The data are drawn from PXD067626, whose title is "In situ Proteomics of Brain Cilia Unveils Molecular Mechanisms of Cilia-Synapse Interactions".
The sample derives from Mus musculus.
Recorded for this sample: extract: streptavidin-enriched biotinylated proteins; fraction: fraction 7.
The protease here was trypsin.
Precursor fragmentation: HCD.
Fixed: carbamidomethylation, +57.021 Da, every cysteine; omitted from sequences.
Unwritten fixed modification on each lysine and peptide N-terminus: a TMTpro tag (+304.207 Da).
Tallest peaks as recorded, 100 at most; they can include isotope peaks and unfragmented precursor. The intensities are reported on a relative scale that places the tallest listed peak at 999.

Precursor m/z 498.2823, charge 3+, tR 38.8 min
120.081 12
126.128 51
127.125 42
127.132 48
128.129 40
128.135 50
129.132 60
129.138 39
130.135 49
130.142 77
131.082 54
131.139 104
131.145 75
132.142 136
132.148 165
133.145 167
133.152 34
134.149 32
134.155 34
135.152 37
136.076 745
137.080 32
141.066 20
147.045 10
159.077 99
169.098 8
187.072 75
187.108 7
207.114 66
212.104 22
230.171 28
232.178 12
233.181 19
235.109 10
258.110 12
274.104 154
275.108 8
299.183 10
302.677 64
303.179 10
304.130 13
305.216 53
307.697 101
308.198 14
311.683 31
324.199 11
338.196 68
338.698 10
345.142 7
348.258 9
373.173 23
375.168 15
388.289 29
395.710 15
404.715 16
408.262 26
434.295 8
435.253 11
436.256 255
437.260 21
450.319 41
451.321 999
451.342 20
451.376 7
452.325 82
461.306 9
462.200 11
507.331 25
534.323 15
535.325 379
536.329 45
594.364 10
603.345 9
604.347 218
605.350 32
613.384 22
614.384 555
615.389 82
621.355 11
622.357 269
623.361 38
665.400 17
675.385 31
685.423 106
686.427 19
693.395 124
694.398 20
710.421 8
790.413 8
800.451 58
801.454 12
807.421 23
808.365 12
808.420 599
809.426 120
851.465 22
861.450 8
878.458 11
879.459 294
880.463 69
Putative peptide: MVSADAYK
Confidence: 99%
Alternatives: none
Chemical formula: C54[13C]14H111N11[15N]4O19S; Monoisotopic mass: 1491.8252 Da; Precursor mass error: -0.1 ppm; Matched intensity: 92%; Bond coverage: 7 of 7; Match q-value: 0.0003; From protein: 2',3'-cyclic-nucleotide 3'-phosphodiesterase (Cnp, P16330); Taxon: Mus musculus; Observed mass: 1491.825 Da; Order not shown by the fragments: none
Fragment matches: 126.128 -> reporter ion, 127.125 -> reporter ion, 127.132 -> reporter ion, 128.129 -> reporter ion, 128.135 -> reporter ion, 129.132 -> reporter ion, 129.138 -> reporter ion, 130.135 -> reporter ion, 130.142 -> reporter ion, 131.082 -> SA-CO internal, 131.139 -> reporter ion, 131.145 -> reporter ion, 132.142 -> reporter ion, 132.148 -> reporter ion, 133.145 -> reporter ion, 133.152 -> reporter ion, 134.149 -> reporter ion, 134.155 -> reporter ion, 135.152 -> reporter ion, 136.076 -> immonium Y, 137.080 -> immonium Y M+1, 141.066 -> SA-H2O internal, 159.077 -> SA internal, 169.098 -> VS-H2O internal, 187.072 -> AD internal, 187.108 -> VS internal, 207.114 -> AY-CO internal, 235.109 -> AY internal, 258.110 -> ADA internal, 274.104 -> SAD internal, 275.108 -> SAD internal M+1, 299.183 -> y2-NH3²⁺, 305.216 -> cleaved tag, 307.697 -> y2²⁺, 308.198 -> y2²⁺ M+1, 345.142 -> SADA internal, 373.173 -> VSAD internal, 408.262 -> a1, 434.295 -> y1-NH3, 436.256 -> b1, 437.260 -> b1 M+1, 451.321 -> y1, 452.325 -> y1 M+1, 507.331 -> a2, 535.325 -> b2, 536.329 -> b2 M+1, 594.364 -> a3, 604.347 -> b3-H2O, 605.350 -> b3-H2O M+1, 614.384 -> y2, 615.389 -> y2 M+1, 622.357 -> b3, 623.361 -> b3 M+1, 665.400 -> a4, 675.385 -> b4-H2O, 685.423 -> y3, 686.427 -> y3 M+1, 693.395 -> b4, 694.398 -> b4 M+1, 790.413 -> b5-H2O, 800.451 -> y4, 801.454 -> y4 M+1, 808.420 -> b5, 809.426 -> b5 M+1, 851.465 -> a6, 861.450 -> b6-H2O, 879.459 -> b6, 880.463 -> b6 M+1